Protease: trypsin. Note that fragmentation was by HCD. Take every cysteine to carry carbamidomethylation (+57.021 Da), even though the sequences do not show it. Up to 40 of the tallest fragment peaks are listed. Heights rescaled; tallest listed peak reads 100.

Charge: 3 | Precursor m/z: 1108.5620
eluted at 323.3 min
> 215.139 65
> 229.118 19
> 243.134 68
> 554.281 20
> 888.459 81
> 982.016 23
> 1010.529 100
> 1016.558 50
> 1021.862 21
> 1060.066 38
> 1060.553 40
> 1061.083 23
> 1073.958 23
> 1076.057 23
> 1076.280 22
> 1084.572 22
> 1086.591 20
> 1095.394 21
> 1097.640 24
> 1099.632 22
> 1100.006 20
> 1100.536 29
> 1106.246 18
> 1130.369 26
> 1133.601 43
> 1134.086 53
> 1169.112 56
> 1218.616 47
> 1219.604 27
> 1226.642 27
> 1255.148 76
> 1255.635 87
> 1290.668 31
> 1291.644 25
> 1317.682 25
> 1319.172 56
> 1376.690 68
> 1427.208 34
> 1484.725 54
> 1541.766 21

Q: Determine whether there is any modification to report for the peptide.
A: Yep: deamidation on N6.

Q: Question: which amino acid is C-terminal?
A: Arginine, R.

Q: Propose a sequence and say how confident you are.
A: EIIDTN[+0.9840]GAGDAFVGGFLSQLVSDKPLTECIR
Probability correct: 98%
Alternatives: none found

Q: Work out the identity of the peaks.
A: 215.139 a2 | 229.118 ID internal | 243.134 b2 | 554.281 b5-H2O | 888.459 y7 | 982.016 y17++ | 1010.529 y18++ | 1016.558 y8 | 1060.066 y19++ | 1133.601 y20++ | 1169.112 y21++ | 1218.616 y10 | 1226.642 y22++ | 1255.148 y23++ | 1290.668 y24++ | 1317.682 y11 | 1319.172 y25++ | 1376.690 y26++ | 1427.208 y27++ | 1484.725 y28++

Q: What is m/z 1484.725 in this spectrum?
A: That's y28++ at m/z 1484.725, in other words the last 28 residues (DTNGAGDAFVGGFLSQLVSDKPLTECIR), charge 2+.

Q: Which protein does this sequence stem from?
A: Adenosine kinase (ADK, P55263), residues 308 to 338.